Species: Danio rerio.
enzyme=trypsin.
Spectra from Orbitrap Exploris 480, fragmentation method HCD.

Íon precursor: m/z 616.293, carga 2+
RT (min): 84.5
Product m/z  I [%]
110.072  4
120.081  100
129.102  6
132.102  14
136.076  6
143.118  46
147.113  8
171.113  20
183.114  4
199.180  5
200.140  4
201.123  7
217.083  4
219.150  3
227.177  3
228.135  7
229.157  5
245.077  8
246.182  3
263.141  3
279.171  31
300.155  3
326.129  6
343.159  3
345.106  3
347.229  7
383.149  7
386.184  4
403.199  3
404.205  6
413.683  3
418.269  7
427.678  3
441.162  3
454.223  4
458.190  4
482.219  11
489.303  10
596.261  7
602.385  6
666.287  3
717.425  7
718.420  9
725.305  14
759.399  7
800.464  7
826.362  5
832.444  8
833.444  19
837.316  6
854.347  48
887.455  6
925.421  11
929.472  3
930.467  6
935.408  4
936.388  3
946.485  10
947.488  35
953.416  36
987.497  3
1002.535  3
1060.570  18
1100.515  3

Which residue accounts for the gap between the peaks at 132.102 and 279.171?
The gap is 147.069, which matches phenylalanine (F), residue mass 147.068.

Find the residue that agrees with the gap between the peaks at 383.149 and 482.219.
gap=99.070; residue=valine (V); residue mass=99.068

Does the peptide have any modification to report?
None.

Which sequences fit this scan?
#1 GMHGVNEEVFL (prob. 99%)

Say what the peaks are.
110.07 immonium H; 120.08 immonium F; 132.10 y1+; 279.17 y2+; 326.13 b3+; 383.15 b4+; 427.68 b8++; 454.22 a5+; 482.22 b5+; 596.26 b6+; 725.31 b7+; 837.32 b8-NH3+; 854.35 b8+; 925.42 a9+; 935.41 b9-H2O+; 936.39 b9-NH3+; 953.42 b9+

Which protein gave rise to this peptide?
L-lactate dehydrogenase A chain (ldha, Q9PVK5), residues 280 to 290.